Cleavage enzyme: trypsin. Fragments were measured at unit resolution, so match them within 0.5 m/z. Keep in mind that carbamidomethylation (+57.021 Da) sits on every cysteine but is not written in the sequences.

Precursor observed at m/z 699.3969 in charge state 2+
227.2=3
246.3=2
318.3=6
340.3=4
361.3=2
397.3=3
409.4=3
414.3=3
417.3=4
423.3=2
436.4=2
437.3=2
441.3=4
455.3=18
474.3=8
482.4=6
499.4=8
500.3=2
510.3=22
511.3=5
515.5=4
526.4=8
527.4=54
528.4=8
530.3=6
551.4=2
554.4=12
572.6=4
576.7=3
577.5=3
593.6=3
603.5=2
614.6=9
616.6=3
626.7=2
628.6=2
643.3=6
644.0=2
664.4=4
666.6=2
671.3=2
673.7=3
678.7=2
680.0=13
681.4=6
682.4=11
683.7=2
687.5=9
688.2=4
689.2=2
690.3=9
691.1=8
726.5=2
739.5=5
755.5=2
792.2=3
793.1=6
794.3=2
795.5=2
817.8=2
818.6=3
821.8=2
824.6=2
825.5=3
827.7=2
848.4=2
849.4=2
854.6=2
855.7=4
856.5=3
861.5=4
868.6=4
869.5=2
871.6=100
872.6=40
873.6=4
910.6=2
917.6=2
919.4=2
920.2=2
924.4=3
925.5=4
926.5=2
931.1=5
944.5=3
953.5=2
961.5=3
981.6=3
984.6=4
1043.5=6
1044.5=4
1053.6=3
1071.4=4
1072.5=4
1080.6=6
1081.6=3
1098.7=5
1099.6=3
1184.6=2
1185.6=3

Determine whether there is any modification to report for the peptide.
None to report.

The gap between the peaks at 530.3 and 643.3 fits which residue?
A gap of 113.0 fits leucine or isoleucine (L/I), residue mass 113.1.

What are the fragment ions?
{"y3 +GNK": 318.3, "y4 +V": 417.3, "y5 +L": 530.3, "y6 +I": 643.3, "y8 +PM": 871.6, "y9 +I": 984.6, "y10 +N": 1098.7, "y11(2+) +E": 614.6, "b4": 414.3, "b5 +I": 527.4, "b7 +PM": 755.5, "b8 +I": 868.6, "b9 +L": 981.6, "b4-NH3": 397.3, "b5-NH3": 510.3, "a5": 499.4, "parent-H2O(2+)": 690.3, "b5-NH3 M+1": 511.3, "b5 M+1": 528.4, "b8 M+1": 869.5, "y8 M+1": 872.6, "y10 M+1": 1099.6}

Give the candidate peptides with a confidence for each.
GIENIPMILVGNK
Assignment confidence: 99%

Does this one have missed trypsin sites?
Count: 0.

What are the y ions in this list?
y3, y4, y5, y6, y8, y9, y10 and y11.